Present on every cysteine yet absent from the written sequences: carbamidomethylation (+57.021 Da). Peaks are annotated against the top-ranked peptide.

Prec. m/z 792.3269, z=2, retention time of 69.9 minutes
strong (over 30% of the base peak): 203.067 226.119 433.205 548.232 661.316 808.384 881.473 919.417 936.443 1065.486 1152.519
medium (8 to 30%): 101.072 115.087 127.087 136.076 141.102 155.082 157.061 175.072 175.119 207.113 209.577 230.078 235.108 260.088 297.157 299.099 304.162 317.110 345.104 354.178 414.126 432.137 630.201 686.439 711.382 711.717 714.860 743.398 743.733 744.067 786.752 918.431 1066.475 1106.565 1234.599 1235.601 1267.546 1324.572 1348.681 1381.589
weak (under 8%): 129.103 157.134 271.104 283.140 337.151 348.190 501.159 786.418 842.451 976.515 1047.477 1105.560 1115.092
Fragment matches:
mz,ion
175.119,y1 +R
304.162,y2 +E
433.205,y3 +E
548.232,y4 +D
661.316,y5 +I
808.384,y6 +F
936.443,y7 +Q
1065.486,y8 +E
1152.519,y9 +S
1267.546,y10 +D
1324.572,y11 +G
1381.589,y12 +G
203.067,b2 +SD
260.088,b3 +G
317.110,b4 +G
432.137,b5 +D
918.431,y7-H2O
919.417,y7-NH3
1047.477,y8-H2O
299.099,b4-H2O
414.126,b5-H2O
501.159,b6-H2O
630.201,b7-H2O
175.072,a2
230.078,int(DGG)
345.104,int(DGGD)
101.072,Q immonium
Assignment: SDGGDSEQFIDEER (85%) / SDGGDSEQFLDEER (15%)
Error: +0.6 ppm
Backbone bonds with an ion: 12 of 13
Precursor neutral mass: 1582.639 Da
Residues the ladder does not order: S1-D2

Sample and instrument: Sample source (organism): Homo sapiens. Sample details: material: stimulated saliva; extract: LysC and trypsin digest; method: nano-LC C18 reversed phase, Q Exactive HF, top12 DDA HCD. Spectra were acquired by HCD fragmentation.